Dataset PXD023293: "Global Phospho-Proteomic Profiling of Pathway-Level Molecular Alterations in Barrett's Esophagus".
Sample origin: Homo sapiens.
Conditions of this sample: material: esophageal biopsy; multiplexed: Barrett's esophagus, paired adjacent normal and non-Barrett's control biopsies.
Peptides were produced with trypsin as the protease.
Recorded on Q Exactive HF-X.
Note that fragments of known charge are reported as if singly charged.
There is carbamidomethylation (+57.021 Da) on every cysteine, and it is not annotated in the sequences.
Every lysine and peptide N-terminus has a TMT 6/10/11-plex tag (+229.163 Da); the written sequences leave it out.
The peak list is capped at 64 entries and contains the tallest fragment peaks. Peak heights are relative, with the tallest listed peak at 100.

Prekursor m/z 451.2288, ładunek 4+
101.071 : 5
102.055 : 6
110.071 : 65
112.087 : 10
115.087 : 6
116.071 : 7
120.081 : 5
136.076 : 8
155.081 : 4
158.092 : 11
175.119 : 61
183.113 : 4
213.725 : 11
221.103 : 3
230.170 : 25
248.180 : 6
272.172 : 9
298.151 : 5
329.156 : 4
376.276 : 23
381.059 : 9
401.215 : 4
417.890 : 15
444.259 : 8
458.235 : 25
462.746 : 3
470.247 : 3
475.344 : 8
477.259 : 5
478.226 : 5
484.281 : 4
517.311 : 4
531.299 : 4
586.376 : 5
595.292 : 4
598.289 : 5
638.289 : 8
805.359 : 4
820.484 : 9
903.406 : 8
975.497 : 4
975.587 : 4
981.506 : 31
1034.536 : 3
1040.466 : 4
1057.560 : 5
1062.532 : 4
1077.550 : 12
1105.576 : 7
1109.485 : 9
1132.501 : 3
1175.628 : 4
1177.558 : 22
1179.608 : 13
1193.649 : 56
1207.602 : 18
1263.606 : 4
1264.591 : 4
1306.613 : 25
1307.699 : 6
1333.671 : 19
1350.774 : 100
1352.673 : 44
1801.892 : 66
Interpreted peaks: 175.119 = y(1), 401.215 = y(3), 458.235 = y(4), 595.292 = y(5), 298.151 = y(5) 2+, 462.746 = b(6) 2+, 981.506 = b(7), 1207.602 = b(9), 158.092 = y(1)-NH3, 1179.608 = a(9), 1801.892 = parent, 101.071 = imm(Q), 102.055 = imm(E), 110.071 = imm(H), 112.087 = imm(R-NH3), 230.170 = tag ion
Peptide call: RHEQSGGPEHGPER - high, 90%
Modified residues: only the fixed ones; Monoisotopic mass: 1800.8818 Da; Share of listed intensity explained: 40%; Bond coverage: 6 of 13; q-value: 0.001; Protein match: pre-mRNA 3' end processing protein WDR33 (WDR33, Q9C0J8); Location: 974-987; Species: Homo sapiens; Measured neutral mass: 1800.886 Da; Order not fixed by the main ion series: R1-G6, P8-E9, P12-E13